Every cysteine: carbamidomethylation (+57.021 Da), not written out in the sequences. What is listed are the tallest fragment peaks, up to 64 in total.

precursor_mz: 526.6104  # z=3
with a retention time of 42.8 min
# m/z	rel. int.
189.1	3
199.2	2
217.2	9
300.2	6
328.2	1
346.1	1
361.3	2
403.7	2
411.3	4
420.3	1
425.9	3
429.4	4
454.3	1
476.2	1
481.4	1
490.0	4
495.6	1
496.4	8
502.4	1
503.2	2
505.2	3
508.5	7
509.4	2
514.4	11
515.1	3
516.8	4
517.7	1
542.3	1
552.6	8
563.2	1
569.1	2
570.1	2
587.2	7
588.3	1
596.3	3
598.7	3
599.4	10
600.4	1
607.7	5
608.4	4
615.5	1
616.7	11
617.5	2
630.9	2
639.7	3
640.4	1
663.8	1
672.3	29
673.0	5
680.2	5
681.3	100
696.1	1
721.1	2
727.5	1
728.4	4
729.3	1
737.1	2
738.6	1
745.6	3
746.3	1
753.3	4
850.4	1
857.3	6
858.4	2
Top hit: SEEQLK[+6.0201]EEGIEFK[+6.0201]
Est. probability: 99%
Also possible: n/a
Molecular formula: C56[13C]12H108N16O26 | Calculated monoisotopic mass: 1576.8023 Da | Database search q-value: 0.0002 | Protein match: Dihydrolipoyl dehydrogenase, mitochondrial (Dld, O08749) | Precursor neutral mass: 1576.809 Da
Fragment ions: 189.1: a2, 217.2: b2, 300.2: y2, 411.3: y3-18, 425.9: b7^2, 496.4: y8^2, 552.6: y9^2, 587.2: b5, 588.3: b5 M+1, 599.4: y5, 600.4: y5 M+1, 616.7: y10^2, 672.3: y11-18^2, 681.3: y11^2, 728.4: y6, 729.3: y6 M+1, 857.3: y7, 858.4: y7 M+1

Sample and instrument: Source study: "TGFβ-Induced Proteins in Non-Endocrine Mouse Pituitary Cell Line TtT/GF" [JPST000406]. Taxon: Mus musculus. The study asks which proteins are induced by TGFβ in the mouse pituitary cell line TtT/GF, which has folliculostellate and pericyte-like properties. SILAC was used: vehicle-treated cells in light medium were mixed with heavy-labelled cells treated with TGFβ or with the TGFβ receptor I inhibitor SB431542, in three experiments, with fractionated samples measured twice. Conditions of this sample: strain: TtT/GF; material: cultured cells; silac mix: vehicle (light) and SB431542 TGFβ receptor I inhibitor (heavy); fraction: fraction 2. Proteins were proteolysed with trypsin. Acquisition was done on LTQ Orbitrap. Fragment m/z values are accurate only to about 0.5.